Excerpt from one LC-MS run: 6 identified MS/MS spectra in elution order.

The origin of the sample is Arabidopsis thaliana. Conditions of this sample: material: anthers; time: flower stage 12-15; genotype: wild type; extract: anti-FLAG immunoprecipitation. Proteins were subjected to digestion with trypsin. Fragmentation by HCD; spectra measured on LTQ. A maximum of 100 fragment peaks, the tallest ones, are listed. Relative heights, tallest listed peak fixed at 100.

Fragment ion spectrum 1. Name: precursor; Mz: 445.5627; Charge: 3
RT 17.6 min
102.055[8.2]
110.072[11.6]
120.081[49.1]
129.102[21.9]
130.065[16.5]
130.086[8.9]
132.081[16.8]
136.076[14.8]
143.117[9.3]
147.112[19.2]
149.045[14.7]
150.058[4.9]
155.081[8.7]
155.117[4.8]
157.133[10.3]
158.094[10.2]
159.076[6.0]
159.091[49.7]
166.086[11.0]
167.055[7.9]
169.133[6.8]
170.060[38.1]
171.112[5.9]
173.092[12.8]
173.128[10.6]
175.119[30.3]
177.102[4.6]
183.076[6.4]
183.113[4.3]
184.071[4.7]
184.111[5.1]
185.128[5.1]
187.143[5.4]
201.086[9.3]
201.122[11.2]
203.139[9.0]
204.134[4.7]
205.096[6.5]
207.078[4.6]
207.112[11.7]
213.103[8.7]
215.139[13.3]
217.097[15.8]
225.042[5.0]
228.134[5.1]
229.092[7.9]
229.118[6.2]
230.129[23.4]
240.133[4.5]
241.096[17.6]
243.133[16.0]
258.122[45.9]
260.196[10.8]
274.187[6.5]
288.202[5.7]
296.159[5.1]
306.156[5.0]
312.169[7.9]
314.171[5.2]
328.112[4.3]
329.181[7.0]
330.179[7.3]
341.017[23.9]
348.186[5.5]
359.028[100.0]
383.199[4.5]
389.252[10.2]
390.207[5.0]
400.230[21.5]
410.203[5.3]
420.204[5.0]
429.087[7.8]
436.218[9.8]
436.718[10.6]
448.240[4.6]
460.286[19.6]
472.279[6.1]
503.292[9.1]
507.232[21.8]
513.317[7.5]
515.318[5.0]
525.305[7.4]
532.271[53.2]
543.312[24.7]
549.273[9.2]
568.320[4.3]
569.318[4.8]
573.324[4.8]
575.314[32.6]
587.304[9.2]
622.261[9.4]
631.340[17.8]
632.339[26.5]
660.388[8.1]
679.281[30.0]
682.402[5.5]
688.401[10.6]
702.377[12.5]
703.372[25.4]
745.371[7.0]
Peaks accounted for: 175.119 (y1) | 306.156 (y2) | 420.204 (y3) | 507.232 (y4) | 622.261 (y5) | 679.281 (y6) | 472.279 (b4) | 543.312 (b5) | 158.094 (y1-NH3) | 240.133 (b2-H2O) | 525.305 (b5-H2O) | 515.318 (a5) | 102.055 (imm. E)
Likeliest peptide: KETLALGDSNMR, probability 90%
Modified residues: none | Precursor mass error: +0.2 ppm | Cleavages seen: 8 of 11

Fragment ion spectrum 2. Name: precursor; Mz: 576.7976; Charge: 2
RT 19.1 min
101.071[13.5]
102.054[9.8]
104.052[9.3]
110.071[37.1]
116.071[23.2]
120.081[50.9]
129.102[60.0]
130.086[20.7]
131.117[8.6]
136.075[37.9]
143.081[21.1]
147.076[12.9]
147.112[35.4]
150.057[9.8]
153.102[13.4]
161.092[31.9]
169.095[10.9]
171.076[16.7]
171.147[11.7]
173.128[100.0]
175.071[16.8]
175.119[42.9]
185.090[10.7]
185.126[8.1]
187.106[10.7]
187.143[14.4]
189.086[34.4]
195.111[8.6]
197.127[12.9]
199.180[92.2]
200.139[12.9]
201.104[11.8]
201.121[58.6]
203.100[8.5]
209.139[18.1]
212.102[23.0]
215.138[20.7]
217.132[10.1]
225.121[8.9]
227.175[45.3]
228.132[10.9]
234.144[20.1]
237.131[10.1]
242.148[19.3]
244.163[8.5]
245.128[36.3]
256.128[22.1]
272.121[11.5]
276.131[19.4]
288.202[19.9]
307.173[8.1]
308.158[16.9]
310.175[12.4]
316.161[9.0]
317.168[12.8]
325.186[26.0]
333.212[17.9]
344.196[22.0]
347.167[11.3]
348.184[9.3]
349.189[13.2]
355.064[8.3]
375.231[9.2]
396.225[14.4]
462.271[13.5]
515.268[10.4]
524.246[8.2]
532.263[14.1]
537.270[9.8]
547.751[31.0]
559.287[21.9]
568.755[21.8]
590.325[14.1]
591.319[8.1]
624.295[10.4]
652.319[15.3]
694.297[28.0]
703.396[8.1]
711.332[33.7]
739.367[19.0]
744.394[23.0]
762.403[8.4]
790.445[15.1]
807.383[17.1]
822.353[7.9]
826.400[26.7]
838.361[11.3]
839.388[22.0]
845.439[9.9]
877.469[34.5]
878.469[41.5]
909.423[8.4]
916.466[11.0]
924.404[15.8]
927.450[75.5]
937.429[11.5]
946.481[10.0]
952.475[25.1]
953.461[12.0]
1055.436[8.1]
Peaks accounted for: 147.112 (y1) | 537.270 (y5) | 624.295 (y6) | 711.332 (y7) | 839.388 (y8) | 952.475 (y9) | 201.121 (b2) | 129.102 (y1-H2O) | 130.086 (y1-NH3) | 200.139 (y2-H2O) | 694.297 (y7-NH3) | 347.167 (y7-H2O++) | 822.353 (y8-NH3) | 173.128 (a2) | 101.071 (imm. Q) | 104.052 (imm. M)
Likeliest peptide: SILQSSMSTAK, probability 99%
Modified residues: none | Precursor mass error: -4.3 ppm | Cleavages seen: 6 of 10

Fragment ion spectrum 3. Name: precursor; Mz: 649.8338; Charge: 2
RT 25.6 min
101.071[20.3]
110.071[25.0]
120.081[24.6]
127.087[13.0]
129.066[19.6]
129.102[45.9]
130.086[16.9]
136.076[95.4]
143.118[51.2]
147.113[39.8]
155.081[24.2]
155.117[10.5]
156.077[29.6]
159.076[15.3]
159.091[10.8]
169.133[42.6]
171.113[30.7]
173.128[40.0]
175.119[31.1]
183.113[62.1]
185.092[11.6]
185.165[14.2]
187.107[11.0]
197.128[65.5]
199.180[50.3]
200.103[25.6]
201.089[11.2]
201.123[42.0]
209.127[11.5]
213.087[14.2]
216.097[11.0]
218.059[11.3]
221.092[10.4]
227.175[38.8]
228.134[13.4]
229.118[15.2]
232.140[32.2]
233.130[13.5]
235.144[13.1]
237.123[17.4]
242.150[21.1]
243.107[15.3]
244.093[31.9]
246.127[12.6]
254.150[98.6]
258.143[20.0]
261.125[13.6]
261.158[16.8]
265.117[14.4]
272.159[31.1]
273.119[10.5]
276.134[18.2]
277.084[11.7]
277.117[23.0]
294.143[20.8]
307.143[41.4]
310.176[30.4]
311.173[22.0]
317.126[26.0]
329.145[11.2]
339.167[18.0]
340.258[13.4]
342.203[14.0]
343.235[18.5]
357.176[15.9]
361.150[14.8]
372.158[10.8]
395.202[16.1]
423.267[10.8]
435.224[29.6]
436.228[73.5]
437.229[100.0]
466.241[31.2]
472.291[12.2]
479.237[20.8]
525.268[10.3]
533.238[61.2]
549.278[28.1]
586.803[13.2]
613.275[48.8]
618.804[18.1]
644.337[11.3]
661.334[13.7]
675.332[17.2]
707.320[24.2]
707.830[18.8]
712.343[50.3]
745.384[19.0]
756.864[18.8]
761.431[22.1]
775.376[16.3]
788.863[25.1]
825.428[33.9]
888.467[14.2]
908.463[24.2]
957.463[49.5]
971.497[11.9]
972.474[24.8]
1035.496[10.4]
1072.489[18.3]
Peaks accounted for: 175.119 (y1) | 472.291 (y4) | 644.337 (y6) | 745.384 (y7) | 957.463 (y9) | 479.237 (y9++) | 1072.489 (y10) | 227.175 (b2) | 342.203 (b3) | 199.180 (a2)
Likeliest peptide: ILDPDTGDSLPR, probability 90%
Modified residues: none | Precursor mass error: +1.3 ppm | Cleavages seen: 6 of 11
Likely interfering peptide: AGAEM(+15.99)LVM(+15.99)AYGR (2+), giving 129.066 (b2) | 200.103 (b3) | 232.140 (y2) | 329.145 (b4) | 395.202 (y3) | 466.241 (y4) | 613.275 (y5) | 712.343 (y6) | 825.428 (y7)

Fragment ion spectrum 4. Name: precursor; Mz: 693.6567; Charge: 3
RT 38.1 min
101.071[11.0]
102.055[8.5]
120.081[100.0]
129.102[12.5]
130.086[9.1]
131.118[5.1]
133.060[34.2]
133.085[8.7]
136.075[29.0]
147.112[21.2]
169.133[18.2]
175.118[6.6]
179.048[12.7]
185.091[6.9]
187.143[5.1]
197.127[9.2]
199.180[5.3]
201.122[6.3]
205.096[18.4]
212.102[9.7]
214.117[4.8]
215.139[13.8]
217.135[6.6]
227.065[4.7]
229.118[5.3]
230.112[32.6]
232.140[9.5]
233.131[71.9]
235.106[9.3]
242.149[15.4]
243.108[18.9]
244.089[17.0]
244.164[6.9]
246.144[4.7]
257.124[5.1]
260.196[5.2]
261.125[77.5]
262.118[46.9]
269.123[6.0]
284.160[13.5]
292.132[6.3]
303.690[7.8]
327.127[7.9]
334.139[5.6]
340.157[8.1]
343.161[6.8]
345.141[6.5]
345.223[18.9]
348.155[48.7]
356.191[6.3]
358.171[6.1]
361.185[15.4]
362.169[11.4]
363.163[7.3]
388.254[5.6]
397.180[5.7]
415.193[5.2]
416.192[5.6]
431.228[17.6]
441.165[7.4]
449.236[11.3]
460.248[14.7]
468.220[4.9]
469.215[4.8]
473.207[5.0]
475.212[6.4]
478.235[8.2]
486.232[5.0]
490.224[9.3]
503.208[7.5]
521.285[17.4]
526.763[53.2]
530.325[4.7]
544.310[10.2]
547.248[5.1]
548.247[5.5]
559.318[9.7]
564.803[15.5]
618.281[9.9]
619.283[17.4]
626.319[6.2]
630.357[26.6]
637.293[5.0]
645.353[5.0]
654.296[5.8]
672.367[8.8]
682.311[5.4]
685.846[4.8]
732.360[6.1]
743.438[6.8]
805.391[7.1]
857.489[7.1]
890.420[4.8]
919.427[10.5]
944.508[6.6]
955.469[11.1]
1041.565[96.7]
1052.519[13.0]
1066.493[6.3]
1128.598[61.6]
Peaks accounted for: 147.112 (y1) | 388.254 (y3) | 530.325 (y5) | 645.353 (y6) | 805.391 (y7) | 919.427 (y8) | 1066.493 (y9) | 242.149 (b2) | 356.191 (b3) | 682.311 (b6) | 129.102 (y1-H2O) | 130.086 (y1-NH3) | 101.071 (imm. Q) | 120.081 (imm. F)
Likeliest peptide: LQNPNDPSFFNC(+57.02)DAALQK, probability 90%
Modified residues: carbamidomethylation on C12 | Precursor mass error: -2.1 ppm | Cleavages seen: 10 of 17

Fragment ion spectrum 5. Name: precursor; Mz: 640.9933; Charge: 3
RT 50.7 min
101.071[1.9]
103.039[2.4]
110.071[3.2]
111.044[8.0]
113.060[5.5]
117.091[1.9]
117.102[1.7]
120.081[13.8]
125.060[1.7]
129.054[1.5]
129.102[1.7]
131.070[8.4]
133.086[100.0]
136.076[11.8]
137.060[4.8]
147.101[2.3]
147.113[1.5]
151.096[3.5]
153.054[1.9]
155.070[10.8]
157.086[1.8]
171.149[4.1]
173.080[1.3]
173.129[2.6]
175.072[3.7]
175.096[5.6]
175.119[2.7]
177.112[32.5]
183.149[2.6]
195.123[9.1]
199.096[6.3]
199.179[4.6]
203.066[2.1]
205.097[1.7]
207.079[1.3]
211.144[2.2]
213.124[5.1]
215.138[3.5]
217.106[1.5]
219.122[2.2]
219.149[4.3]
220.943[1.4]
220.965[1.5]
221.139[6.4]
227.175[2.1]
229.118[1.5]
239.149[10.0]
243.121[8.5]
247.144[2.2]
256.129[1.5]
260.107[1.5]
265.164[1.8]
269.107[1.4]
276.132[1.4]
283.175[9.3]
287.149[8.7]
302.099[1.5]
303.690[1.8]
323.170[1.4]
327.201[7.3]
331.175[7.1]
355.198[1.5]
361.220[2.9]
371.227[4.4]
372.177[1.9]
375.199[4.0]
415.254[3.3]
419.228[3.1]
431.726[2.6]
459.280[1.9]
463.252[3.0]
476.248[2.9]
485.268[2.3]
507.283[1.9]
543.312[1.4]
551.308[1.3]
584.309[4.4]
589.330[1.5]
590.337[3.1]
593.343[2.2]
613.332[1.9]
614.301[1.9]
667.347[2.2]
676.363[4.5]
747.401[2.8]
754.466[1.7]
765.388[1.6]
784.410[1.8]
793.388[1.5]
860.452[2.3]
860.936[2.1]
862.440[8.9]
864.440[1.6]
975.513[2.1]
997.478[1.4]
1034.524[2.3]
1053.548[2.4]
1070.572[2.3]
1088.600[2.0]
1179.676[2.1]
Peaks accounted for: 175.119 (y1) | 593.343 (y5) | 765.388 (y7) | 862.440 (y8) | 431.726 (y8++) | 260.107 (b2) | 614.301 (b6) | 784.410 (b8) | 101.071 (imm. Q) | 120.081 (imm. F)
Likeliest peptide: VC(+57.02)PSAVLGFQPGDAFTVR, probability 90%
Modified residues: carbamidomethylation on C2 | Precursor mass error: +0.9 ppm | Cleavages seen: 7 of 17

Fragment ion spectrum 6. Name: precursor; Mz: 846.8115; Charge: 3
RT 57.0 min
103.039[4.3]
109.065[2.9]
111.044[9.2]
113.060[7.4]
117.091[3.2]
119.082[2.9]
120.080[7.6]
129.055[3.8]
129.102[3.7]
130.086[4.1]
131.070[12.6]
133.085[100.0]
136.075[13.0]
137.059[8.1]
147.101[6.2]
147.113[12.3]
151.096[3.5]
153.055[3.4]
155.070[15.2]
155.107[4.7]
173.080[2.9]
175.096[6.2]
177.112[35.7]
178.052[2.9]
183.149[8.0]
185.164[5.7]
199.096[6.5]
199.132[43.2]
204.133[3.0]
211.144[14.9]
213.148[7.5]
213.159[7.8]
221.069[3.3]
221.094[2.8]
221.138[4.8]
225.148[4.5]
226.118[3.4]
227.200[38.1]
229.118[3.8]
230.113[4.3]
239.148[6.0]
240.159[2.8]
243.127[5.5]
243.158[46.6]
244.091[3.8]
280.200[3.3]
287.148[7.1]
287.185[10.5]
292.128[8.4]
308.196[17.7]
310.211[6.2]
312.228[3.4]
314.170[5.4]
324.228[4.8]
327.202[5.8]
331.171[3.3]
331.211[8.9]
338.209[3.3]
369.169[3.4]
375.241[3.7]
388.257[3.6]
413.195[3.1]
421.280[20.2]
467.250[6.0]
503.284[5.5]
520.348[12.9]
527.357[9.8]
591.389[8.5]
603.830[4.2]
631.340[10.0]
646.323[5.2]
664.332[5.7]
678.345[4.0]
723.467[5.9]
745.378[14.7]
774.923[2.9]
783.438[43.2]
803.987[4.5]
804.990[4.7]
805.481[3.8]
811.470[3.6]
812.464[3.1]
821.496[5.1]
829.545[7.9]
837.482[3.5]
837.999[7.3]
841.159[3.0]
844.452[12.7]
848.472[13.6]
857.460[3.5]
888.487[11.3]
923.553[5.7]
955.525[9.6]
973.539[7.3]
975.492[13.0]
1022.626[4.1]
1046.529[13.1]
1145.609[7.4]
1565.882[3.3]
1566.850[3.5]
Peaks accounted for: 147.113 (y1) | 388.257 (y3) | 503.284 (y4) | 631.340 (y6) | 745.378 (y7) | 844.452 (y8) | 975.492 (y9) | 1046.529 (y10) | 1145.609 (y11) | 1565.882 (y15) | 783.438 (y15++) | 292.128 (b2) | 664.332 (b6) | 973.539 (b9) | 129.102 (y1-H2O) | 130.086 (y1-NH3) | 774.923 (y15-NH3++) | 646.323 (b6-H2O) | 955.525 (b9-H2O) | 244.091 (internal GAD) | 308.196 (internal PPI) | 310.211 (internal PLV) | 324.228 (internal LPL) | 421.280 (internal PPIL) | 520.348 (internal PPILV) | 591.389 (internal PPILVA) | 136.075 (imm. Y)
Likeliest peptide: YQATSLPLVPPILVAMVNGADQIK, probability 90%
Modified residues: none | Precursor mass error: +7.8 ppm | Cleavages seen: 12 of 23